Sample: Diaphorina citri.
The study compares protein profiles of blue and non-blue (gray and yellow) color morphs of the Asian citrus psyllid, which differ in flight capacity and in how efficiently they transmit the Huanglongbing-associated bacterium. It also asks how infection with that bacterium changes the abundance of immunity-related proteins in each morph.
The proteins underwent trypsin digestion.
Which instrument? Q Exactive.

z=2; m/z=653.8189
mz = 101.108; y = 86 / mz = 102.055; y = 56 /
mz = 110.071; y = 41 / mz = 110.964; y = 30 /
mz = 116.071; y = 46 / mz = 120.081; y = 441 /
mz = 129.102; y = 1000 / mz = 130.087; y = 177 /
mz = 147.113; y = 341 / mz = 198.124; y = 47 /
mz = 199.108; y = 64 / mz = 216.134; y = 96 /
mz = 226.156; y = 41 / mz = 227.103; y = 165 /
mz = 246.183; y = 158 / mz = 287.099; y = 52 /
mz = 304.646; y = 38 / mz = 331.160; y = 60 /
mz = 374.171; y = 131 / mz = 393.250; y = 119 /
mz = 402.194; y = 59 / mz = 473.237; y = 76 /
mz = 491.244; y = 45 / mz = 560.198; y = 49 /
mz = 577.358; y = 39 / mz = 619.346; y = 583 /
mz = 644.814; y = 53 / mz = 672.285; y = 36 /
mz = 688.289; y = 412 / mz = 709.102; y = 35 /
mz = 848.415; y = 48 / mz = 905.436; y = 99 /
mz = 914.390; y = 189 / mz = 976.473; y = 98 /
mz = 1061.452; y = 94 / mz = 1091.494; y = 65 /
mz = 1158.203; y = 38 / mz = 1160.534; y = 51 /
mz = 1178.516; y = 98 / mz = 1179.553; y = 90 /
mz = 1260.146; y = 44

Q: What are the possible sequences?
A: {"KSDAGGGDPEFVK": "99%"}

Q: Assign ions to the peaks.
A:
- a_1, 101.11
- immonium E, 102.06
- immonium F, 120.08
- y_1-H2O, 129.10
- y_1-NH3, 130.09
- y_1, 147.11
- b_2-H2O, 198.12
- b_2-NH3, 199.11
- b_2, 216.13
- int. PE, 227.10
- y_2, 246.18
- int. GGGD, 287.10
- b_3, 331.16
- int. PEF, 374.17
- y_3, 393.25
- b_4, 402.19
- int. PEFV, 473.24
- y_5, 619.35
- precursor-H2O 2+, 644.81
- b_8, 688.29
- y_8, 848.42
- y_9, 905.44
- b_10, 914.39
- y_10, 976.47
- b_11, 1061.45
- y_11, 1091.49
- b_12, 1160.53

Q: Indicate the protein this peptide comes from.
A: Troponin T isoform X4 (LOC103514096, A0A3Q0J8A6), residues 24 to 36.